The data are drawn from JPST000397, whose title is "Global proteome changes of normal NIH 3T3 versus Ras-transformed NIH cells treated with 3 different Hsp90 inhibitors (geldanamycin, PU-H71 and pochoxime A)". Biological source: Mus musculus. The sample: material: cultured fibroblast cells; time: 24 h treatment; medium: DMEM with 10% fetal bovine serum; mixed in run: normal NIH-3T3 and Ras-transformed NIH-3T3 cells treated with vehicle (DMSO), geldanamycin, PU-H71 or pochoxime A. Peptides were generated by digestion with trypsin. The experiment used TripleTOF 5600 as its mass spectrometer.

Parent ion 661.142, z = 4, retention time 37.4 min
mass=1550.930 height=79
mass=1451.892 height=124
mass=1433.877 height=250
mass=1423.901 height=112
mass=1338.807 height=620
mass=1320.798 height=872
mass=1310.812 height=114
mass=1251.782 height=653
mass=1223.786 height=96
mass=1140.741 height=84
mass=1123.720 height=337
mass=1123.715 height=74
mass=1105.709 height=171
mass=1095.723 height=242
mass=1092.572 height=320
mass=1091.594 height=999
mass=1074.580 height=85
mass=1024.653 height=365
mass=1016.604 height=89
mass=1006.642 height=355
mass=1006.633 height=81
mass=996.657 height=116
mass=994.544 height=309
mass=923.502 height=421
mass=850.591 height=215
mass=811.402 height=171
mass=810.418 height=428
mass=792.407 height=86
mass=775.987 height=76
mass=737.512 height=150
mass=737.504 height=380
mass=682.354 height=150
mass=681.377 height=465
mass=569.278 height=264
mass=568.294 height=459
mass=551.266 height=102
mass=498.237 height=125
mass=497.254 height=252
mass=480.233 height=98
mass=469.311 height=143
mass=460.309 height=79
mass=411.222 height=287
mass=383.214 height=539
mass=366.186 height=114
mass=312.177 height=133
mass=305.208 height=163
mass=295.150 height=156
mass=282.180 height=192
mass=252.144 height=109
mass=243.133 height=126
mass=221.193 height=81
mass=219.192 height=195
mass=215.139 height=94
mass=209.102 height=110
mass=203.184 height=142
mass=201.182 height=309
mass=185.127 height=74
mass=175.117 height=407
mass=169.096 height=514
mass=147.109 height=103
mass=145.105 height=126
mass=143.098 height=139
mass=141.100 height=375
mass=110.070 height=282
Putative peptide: (itraq8)-K(itraq8)ISSVQSIVPALEIANAHR
Estimated confidence: 99%
Elemental formula: C103[13C]14H201N33[15N]2O33; Bond coverage: 18 of 18; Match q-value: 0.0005; Protein match: 60 kDa heat shock protein, mitochondrial (Hspd1, P63038); Species: Mus musculus; Measured neutral mass: 2640.539 Da; Order not shown by the fragments: none
Peak assignments:
110.070,imm H
141.100,internal-PA-CO
169.096,internal-PA
175.117,y_1
185.127,internal-AL
209.102,internal-AH
215.139,internal-LE-CO
243.133,internal-LE
282.180,internal-PAL
295.150,y_2-NH3
312.177,y_2
366.186,y_3-NH3
383.214,y_3
411.222,internal-PALE
460.309,b_3-H2O^2+
469.311,b_3^2+
480.233,y_4-NH3
497.254,y_4
551.266,y_5-NH3
568.294,y_5
681.377,y_6
737.512,b_1
775.987,b_9^2+
792.407,y_7-H2O
810.418,y_7
850.591,b_2
923.502,y_8
994.544,y_9
996.657,a_4
1006.642,b_4-H2O
1024.653,b_4
1074.580,y_10-NH3
1091.594,y_10
1095.723,a_5
1105.709,b_5-H2O
1123.720,b_5
1223.786,a_6
1251.782,b_6
1310.812,a_7
1320.798,b_7-H2O
1338.807,b_7
1423.901,a_8
1433.877,b_8-H2O
1451.892,b_8